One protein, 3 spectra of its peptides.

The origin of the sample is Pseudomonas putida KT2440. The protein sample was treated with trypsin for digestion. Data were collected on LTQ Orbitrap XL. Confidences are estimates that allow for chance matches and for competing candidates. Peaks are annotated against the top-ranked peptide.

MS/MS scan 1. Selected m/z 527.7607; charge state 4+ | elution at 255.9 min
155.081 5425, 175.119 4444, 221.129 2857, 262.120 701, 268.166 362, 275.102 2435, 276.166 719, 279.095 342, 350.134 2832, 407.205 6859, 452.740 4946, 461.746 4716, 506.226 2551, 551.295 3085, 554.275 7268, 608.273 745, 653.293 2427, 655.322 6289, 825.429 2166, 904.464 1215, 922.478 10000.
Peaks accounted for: 155.081 internal PG | 175.119 y1 | 262.120 internal NF | 268.166 internal GIP | 276.166 y2 | 279.095 b2 | 350.134 internal EYG | 407.205 y3 | 452.740 y8-H2O 2+ | 461.746 y8 2+ | 506.226 b4 | 554.275 y4 | 653.293 b5 | 655.322 y5 | 825.429 y7 | 904.464 y8-H2O | 922.478 y8
Rank 1: YDLNFAEYGIPGLTFMTR
Match confidence: 0.99
Alternatives: -

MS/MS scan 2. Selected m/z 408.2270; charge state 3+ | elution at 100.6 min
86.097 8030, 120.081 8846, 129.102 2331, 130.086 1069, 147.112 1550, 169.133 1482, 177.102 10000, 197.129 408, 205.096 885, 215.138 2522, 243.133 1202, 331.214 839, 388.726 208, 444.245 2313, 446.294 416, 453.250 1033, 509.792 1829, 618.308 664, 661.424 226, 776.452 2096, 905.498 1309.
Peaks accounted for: 86.097 L/I immonium | 120.081 F immonium | 129.102 y1-H2O | 130.086 y1-NH3 | 147.112 y1 | 177.102 a2 | 205.096 b2 | 215.138 y4-NH3 2+ | 243.133 internal IE | 331.214 y6 2+ | 388.726 y7 2+ | 444.245 y8-H2O 2+ | 446.294 y4 | 453.250 y8 2+ | 509.792 y9 2+ | 661.424 y6 | 776.452 y7 | 905.498 y8
Rank 1: GFIEDSKLSVK
Match confidence: 0.99
Alternatives: -

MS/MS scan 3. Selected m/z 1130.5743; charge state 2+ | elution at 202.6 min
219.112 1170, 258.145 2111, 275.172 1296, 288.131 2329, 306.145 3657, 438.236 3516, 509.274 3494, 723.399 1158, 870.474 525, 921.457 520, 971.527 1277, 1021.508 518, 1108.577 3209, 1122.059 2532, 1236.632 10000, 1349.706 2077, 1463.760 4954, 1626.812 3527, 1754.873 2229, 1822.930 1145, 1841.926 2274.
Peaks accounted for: 219.112 b2 | 258.145 y2-NH3 | 275.172 y2 | 288.131 b3-H2O | 306.145 b3 | 438.236 y3 | 509.274 y4 | 723.399 y6 | 870.474 y7 | 921.457 y17 2+ | 971.527 y8 | 1021.508 y19 2+ | 1108.577 y9 | 1122.059 precursor-NH3 2+ | 1236.632 y11 | 1349.706 y12 | 1463.760 y13 | 1626.812 y14 | 1754.873 y16 | 1822.930 b18 | 1841.926 y17
Rank 1: AFSLSGAYNIGAHTFTLAYQK
Match confidence: 0.99
Alternatives: -

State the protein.
Basic-amino-acid specific porin OprD (oprD, Q88NK1).

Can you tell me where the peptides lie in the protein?
GFIEDSKLSVK (31-41), AFSLSGAYNIGAHTFTLAYQK (272-292), YDLNFAEYGIPGLTFMTR (332-349).

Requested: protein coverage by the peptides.
That is 50 of 421 residues, so 12%.